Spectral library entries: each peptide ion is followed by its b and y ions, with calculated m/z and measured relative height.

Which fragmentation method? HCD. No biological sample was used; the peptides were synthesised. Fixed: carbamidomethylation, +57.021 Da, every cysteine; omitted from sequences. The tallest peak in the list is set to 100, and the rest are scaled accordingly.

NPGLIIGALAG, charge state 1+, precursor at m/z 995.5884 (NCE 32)
212.10 29 b2
269.12 40 b3
382.21 100 b4
495.29 70 b5
501.30 6 y6
608.38 24 b6
665.40 14 b7
736.44 36 b8
849.52 12 b9
881.55 7 y10
920.56 6 b10

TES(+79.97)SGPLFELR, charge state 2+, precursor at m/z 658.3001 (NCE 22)
175.12 27 y1
231.10 91 b2
288.20 58 y2
387.73 11 y6^2+
398.10 18 b3
417.25 50 y3
564.31 54 y4
774.45 62 y6
831.47 38 y7
918.50 34 y8
1085.50 100 y9

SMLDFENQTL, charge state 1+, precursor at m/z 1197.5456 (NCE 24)
361.21 4 y3
447.19 8 b4
475.25 22 y4
594.26 13 b5
604.29 16 y5
723.30 33 b6
751.36 16 y6
837.34 32 b7
866.39 11 y7
965.40 100 b8
979.47 15 y8
1066.45 76 b9

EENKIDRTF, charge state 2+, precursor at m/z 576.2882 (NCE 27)
166.09 5 y1
259.09 12 b2
267.13 7 y2
373.14 6 b3
390.22 8 y6^2+
423.24 22 y3
443.22 9 b7^2+
447.25 76 y7^2+
493.75 26 b8^2+
501.23 5 b4
511.77 17 y8^2+
538.26 70 y4
614.31 10 b5
651.35 100 y5
729.34 7 b6
779.44 26 y6
885.44 2 b7
893.48 28 y7
986.49 1 b8

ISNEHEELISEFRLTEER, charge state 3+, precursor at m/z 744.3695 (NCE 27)
175.12 25 y1
304.16 63 y2
475.76 50 y7^2+
581.27 12 b5
583.79 12 y9^2+
640.34 12 y10^2+
696.88 25 y11^2+
710.31 38 b6
761.40 50 y12^2+
825.92 88 y13^2+
894.45 100 y14^2+
958.97 25 y15^2+
964.47 38 b16^2+
1015.99 38 y16^2+
1059.51 25 y17^2+
1065.52 12 b9

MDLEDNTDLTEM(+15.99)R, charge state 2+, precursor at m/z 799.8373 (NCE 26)
175.12 25 y1
247.07 76 b2
322.15 26 y2
360.16 52 b3
451.20 32 y3
489.20 24 b4
552.24 58 y4
604.23 21 b5
665.33 23 y5
676.80 33 y11^2+
718.27 10 b6
734.32 15 y12^2+
780.36 57 y6
819.32 13 b7
881.40 34 y7
995.45 43 y8
1110.47 100 y9
1239.52 71 y10
1352.60 15 y11

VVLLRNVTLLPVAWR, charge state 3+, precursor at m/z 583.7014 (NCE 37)
175.12 9 y1
199.14 10 b2
312.23 2 b3
314.68 15 y5^2+
361.20 2 y2
432.24 15 y3
448.29 1 b8^2+
531.30 12 y4
581.41 2 b5
628.36 100 y5
662.90 1 y11^2+
695.46 5 b6
719.44 5 y12^2+
741.44 9 y6
775.98 28 y13^2+
794.52 4 b7
825.51 6 y14^2+
854.52 7 y7
895.57 17 b8
955.57 4 y8
1008.66 23 b9
1121.74 5 b10
1168.68 1 y10

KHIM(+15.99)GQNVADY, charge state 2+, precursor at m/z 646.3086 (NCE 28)
182.08 72 y1
266.16 13 b2
297.11 92 y2
356.18 2 b6^2+
368.15 25 y3
379.25 21 b3
413.21 65 b7^2+
462.74 99 b8^2+
467.21 5 y4
498.26 48 b9^2+
526.28 16 b4
555.77 100 b10^2+
581.26 3 y5
583.30 3 b5
711.36 16 b6
766.34 2 y7
825.40 29 b7
913.37 2 y8
924.47 43 b8
995.51 35 b9
1026.46 2 y9
1110.54 13 b10
1163.52 1 y10